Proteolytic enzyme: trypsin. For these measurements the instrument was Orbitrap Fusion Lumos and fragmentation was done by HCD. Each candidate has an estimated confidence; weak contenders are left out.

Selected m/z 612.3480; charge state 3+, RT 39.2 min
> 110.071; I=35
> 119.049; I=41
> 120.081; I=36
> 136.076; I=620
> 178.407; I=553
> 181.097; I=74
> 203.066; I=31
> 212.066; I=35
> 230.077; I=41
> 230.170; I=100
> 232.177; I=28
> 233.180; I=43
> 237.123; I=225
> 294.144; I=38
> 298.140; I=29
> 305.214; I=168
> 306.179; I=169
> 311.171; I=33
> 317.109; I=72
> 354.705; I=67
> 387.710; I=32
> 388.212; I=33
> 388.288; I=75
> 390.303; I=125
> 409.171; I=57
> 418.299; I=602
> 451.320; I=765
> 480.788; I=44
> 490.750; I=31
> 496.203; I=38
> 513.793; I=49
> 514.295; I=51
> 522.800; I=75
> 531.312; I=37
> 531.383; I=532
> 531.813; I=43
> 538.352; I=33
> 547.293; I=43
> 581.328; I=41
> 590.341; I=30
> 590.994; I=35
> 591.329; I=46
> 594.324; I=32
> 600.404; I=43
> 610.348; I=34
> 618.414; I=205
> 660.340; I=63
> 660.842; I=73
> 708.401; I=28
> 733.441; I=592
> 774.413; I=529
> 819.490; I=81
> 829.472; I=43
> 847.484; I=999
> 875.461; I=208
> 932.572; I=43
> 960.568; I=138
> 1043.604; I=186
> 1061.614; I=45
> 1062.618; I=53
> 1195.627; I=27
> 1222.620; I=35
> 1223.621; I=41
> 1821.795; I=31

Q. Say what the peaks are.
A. 847.48 [b5], 451.32 [y1], 136.08 [immonium Y], 418.30 [b1], 733.44 [b4], 531.38 [b2], 774.41 [y3], 875.46 [y4], 618.41 [b3], 1043.60 [b7-H2O], 306.18 [y2^2], 305.21 [tag ion], 960.57 [b6], 390.30 [a1], 819.49 [a5], 317.11 [int SDN], 1062.62 [b7 iso1], 1061.61 [b7], 600.40 [b3-H2O], 932.57 [a6], 829.47 [b5-H2O], 230.08 [int DN], 594.32 [y2-NH3], 387.71 [y3^2], 203.07 [int SD]

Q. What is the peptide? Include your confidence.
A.
1. [+304.2071]-IISDNLTYC[+57.0215]K[+304.2071], probability 99%